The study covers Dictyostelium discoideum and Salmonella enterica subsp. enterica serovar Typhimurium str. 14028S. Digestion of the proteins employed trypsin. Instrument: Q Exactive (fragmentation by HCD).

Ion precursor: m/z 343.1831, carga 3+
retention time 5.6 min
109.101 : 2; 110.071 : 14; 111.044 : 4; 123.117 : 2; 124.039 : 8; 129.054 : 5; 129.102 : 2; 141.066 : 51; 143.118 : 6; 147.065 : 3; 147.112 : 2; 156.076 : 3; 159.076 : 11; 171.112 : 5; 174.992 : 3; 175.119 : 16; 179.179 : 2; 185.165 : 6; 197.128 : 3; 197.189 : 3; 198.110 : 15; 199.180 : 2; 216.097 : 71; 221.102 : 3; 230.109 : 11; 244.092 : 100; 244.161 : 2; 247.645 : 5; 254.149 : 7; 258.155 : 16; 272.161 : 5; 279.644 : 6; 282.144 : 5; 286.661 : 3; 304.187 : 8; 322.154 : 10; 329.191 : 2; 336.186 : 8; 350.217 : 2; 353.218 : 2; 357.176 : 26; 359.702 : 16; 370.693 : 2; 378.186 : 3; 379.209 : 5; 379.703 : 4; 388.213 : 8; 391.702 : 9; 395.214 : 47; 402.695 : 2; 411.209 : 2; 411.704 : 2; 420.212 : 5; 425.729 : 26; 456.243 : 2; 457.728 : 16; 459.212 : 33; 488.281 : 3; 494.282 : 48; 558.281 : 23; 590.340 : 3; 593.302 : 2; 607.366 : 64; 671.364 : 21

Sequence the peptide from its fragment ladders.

Taking the precursor at m/z 343.1831 with its charge of 3+, we get a neutral mass of 1026.527 Da.

y ions: C-terminus first, starting mass water plus a proton (19.018):
y1 175.119: +156.101 = R
y2 322.154: +147.035 = M(+15.99)
y3 459.212: +137.058 = H
y4 558.281: +99.069 = V
y5 671.364: +113.083 = L/I
What is left from the last y ion to MH+: 356.17 = a gap, left open

b series (read from the N-terminus; start 1.007, a proton):
b2 171.112: +170.105 = a gap, perhaps A + V, or G + L/I
b3 357.176: +186.064 = E(+57.02)

Combined: <170.105>E[+57.0215]LVHM[+15.9949]R. These steps give only the mass of each gap. Read L as L or I.

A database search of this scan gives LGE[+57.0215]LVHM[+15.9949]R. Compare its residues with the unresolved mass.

170.105 = LG (calculated 170.106)
Whole peptide: calculated 1026.528 Da, measured 1026.527.

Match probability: 90%
Fragment matches: 175.12 is y1, 322.15 is y2, 459.21 is y3, 230.11 is y3²⁺, 558.28 is y4, 279.64 is y4²⁺, 671.36 is y5, 336.19 is y5²⁺, 457.73 is y7²⁺, 171.11 is b2, 357.18 is b3, 258.16 is y2-CH4SO, 395.21 is y3-CH4SO, 198.11 is y3-CH4SO²⁺, 494.28 is y4-CH4SO, 247.65 is y4-CH4SO²⁺, 607.37 is y5-CH4SO, 304.19 is y5-CH4SO²⁺, 420.21 is y6-H2O²⁺, 425.73 is y7-CH4SO²⁺, 143.12 is a2, 350.22 is int(LVH), 456.24 is int(GE[+57.0215]LV), 110.07 is imm(H)